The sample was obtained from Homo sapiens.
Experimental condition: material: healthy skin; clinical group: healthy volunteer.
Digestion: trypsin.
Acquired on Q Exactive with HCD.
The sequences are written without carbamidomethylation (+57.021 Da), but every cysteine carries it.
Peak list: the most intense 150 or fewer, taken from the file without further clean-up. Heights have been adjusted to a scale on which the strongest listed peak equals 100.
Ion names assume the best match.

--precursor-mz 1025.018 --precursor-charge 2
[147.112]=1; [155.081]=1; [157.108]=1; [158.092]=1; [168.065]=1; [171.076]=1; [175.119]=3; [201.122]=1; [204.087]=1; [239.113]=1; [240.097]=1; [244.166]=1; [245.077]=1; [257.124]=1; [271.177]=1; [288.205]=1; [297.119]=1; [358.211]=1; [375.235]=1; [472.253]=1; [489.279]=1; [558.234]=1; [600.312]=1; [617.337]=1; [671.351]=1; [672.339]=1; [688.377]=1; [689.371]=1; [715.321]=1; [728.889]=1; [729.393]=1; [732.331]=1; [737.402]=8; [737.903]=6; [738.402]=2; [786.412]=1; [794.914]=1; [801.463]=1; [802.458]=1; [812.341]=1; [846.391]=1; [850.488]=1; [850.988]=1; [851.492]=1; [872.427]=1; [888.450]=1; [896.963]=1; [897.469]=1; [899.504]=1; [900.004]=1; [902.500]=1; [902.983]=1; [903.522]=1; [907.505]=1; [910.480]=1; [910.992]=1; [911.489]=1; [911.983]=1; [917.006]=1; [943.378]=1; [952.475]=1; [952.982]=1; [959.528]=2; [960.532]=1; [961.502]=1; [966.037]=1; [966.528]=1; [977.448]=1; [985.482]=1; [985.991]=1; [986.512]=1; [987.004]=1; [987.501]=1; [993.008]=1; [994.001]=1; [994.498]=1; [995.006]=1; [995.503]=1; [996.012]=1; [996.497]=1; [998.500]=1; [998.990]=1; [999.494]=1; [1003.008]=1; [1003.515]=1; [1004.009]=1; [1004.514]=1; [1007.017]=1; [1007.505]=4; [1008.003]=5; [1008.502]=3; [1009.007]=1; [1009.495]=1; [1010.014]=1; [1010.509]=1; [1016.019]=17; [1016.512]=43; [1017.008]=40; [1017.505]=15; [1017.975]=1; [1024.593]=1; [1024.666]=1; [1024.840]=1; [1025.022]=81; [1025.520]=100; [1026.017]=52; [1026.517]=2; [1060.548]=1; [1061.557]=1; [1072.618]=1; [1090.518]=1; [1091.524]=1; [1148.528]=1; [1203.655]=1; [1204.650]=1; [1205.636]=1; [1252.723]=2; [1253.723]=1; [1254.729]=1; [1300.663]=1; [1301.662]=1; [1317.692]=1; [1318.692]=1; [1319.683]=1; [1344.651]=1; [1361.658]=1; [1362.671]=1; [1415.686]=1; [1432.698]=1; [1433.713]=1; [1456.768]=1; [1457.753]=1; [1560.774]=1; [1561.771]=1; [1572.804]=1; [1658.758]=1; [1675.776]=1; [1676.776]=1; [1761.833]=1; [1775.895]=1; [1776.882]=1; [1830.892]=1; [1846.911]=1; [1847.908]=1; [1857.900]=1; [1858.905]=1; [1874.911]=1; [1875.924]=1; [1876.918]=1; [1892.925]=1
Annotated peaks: 157.108 y1-H2O, 158.092 y1-NH3, 175.119 y1, 201.122 internal SL, 239.113 b2-H2O, 240.097 b2-NH3, 257.124 b2, 271.177 y2-NH3, 288.205 y2, 297.119 b3-NH3, 358.211 y3-NH3, 375.235 y3, 472.253 y4-NH3, 489.279 y4, 558.234 b5-H2O, 600.312 y6-NH3, 617.337 y6, 671.351 y7-NH3, 672.339 b12-H2O++, 688.377 y7, 715.321 b6-NH3, 728.889 y14-NH3++, 729.393 y14-NH3++ isotope, 732.331 b6, 737.402 y14++, 737.903 y14++ isotope, 738.402 y14++ 2nd isotope, 786.412 y15-NH3++, 794.914 y15++, 801.463 y8, 846.391 b7, 872.427 b17-H2O++, 888.450 y17-NH3++, 896.963 y17++, 897.469 y17++ isotope, 902.500 y9, 952.475 y18-NH3++, 952.982 y18-NH3++ isotope, 959.528 y10, 960.532 y10 isotope, 1016.019 precursor-H2O++, 1016.512 precursor-NH3++, 1017.008 precursor-NH3++ isotope, 1017.505 precursor-NH3++ 2nd isotope, 1025.022 precursor++, 1025.520 precursor++ isotope, 1026.017 precursor++ 2nd isotope, 1026.517 precursor++ 3rd isotope, 1072.618 y11, 1090.518 b9, 1091.524 b9 isotope, 1203.655 y12, 1204.650 y12 isotope, 1300.663 y13-NH3, 1301.662 y13-NH3 isotope, 1317.692 y13, 1318.692 y13 isotope, 1344.651 b12-NH3, 1361.658 b12, 1362.671 b12 isotope, 1415.686 b13-NH3, 1432.698 b13, 1433.713 b13 isotope, 1456.768 y14-NH3, 1560.774 b15, 1561.771 b15 isotope, 1761.833 b17, 1775.895 y17-NH3, 1857.900 b18-NH3, 1858.905 b18-NH3 isotope, 1874.911 b18, 1875.924 b18 isotope, 1876.918 b18 2nd isotope
Call: QQGFDRNMLGTLAGANSLR
Estimated confidence: high
Not ruled out: -
Modified residues: none
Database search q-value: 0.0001
Protein match: Plakophilin-1 (PKP1, Q13835)
Position in protein: 723-741
Species: Homo sapiens
Residues whose order the peaks leave open: G3-F4, G14-A15